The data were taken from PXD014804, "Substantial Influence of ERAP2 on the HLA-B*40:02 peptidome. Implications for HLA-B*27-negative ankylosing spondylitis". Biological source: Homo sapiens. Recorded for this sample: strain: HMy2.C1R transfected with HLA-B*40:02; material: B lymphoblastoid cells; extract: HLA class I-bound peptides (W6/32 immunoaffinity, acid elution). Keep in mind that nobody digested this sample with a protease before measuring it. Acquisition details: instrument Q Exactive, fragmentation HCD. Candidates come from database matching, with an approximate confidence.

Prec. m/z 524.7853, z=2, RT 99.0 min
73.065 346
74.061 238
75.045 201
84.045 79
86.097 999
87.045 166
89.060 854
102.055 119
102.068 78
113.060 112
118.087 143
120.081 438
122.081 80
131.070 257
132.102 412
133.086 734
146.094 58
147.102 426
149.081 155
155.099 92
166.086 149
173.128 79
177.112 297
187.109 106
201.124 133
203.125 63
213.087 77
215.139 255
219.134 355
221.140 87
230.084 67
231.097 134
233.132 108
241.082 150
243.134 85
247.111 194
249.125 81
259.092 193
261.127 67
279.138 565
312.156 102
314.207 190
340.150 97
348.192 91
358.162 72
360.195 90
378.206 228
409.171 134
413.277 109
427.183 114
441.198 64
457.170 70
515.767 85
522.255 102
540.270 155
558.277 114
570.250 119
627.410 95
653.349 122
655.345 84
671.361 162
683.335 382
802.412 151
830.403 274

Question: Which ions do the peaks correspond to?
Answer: 86.097 (immonium L/I), 279.138 (y2), 132.102 (y1), 215.139 (y2-CH4SO), 378.206 (y3), 259.092 (b2), 314.207 (y3-CH4SO), 671.361 (b6), 540.270 (b5-H2O), 241.082 (b2-H2O), 231.097 (a2), 653.349 (b6-H2O), 102.055 (a1), 427.183 (b4-H2O), 558.277 (b5), 413.277 (internal VSLI), 340.150 (b3-H2O), 627.410 (y6-CH4SO), 360.195 (y3-H2O), 84.045 (immonium E-H2O), 358.162 (b3), 261.127 (y2-H2O)

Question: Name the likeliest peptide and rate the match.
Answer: EEVSLIVM(+15.99)L (prob. 99%)

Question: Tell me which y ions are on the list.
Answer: y1, y2 and y3.

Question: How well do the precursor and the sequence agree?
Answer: Error +3.7 ppm vs. calculated m/z 524.7834.